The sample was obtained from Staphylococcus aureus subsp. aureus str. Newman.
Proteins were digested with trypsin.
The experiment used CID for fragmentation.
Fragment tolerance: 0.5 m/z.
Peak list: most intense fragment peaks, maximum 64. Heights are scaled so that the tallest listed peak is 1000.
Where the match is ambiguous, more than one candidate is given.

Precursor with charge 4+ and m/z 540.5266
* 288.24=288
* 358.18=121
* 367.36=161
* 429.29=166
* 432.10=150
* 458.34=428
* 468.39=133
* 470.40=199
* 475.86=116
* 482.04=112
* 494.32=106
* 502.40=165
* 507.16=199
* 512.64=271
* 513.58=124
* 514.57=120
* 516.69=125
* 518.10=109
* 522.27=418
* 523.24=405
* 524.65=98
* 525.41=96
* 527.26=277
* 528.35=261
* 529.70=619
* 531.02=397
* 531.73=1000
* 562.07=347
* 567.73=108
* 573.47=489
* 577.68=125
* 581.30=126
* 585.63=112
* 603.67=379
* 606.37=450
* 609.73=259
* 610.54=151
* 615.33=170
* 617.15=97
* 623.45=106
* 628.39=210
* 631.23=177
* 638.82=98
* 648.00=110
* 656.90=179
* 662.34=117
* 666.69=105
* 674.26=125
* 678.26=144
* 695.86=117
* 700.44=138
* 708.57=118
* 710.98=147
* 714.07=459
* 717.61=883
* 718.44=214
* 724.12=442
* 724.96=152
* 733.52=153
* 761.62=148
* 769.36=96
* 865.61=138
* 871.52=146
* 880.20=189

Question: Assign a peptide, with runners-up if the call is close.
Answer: IHSINIKEFETNC[Carbamidomethyl]DGILR
Certainty: firm

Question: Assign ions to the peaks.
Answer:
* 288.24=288 y2
* 358.18=121 n/a
* 367.36=161 n/a
* 429.29=166 n/a
* 432.10=150 n/a
* 458.34=428 y4
* 468.39=133 b8(2+)
* 470.40=199 n/a
* 475.86=116 n/a
* 482.04=112 n/a
* 494.32=106 n/a
* 502.40=165 n/a
* 507.16=199 n/a
* 512.64=271 n/a
* 513.58=124 n/a
* 514.57=120 n/a
* 516.69=125 n/a
* 518.10=109 n/a
* 522.27=418 n/a
* 523.24=405 n/a
* 524.65=98 n/a
* 525.41=96 n/a
* 527.26=277 n/a
* 528.35=261 n/a
* 529.70=619 b13(3+)
* 531.02=397 n/a
* 531.73=1000 n/a
* 562.07=347 n/a
* 567.73=108 n/a
* 573.47=489 y5
* 577.68=125 n/a
* 581.30=126 n/a
* 585.63=112 n/a
* 603.67=379 n/a
* 606.37=450 b10(2+)
* 609.73=259 n/a
* 610.54=151 n/a
* 615.33=170 n/a
* 617.15=97 n/a
* 623.45=106 n/a
* 628.39=210 n/a
* 631.23=177 n/a
* 638.82=98 n/a
* 648.00=110 n/a
* 656.90=179 b11(2+)
* 662.34=117 n/a
* 666.69=105 n/a
* 674.26=125 n/a
* 678.26=144 n/a
* 695.86=117 n/a
* 700.44=138 n/a
* 708.57=118 n/a
* 710.98=147 n/a
* 714.07=459 b12(2+)
* 717.61=883 n/a
* 718.44=214 n/a
* 724.12=442 n/a
* 724.96=152 n/a
* 733.52=153 y6
* 761.62=148 n/a
* 769.36=96 n/a
* 865.61=138 n/a
* 871.52=146 n/a
* 880.20=189 b15(2+)

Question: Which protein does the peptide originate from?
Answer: Uncharacterized protein (NWMN_0632, A0A0H3K7D8), residues 140 to 157.

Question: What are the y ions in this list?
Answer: y2, y4, y5 and y6.

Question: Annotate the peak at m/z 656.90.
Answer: m/z 656.90 is identified as b11(2+), representing the first 11 residues (IHSINIKEFET), charge 2+.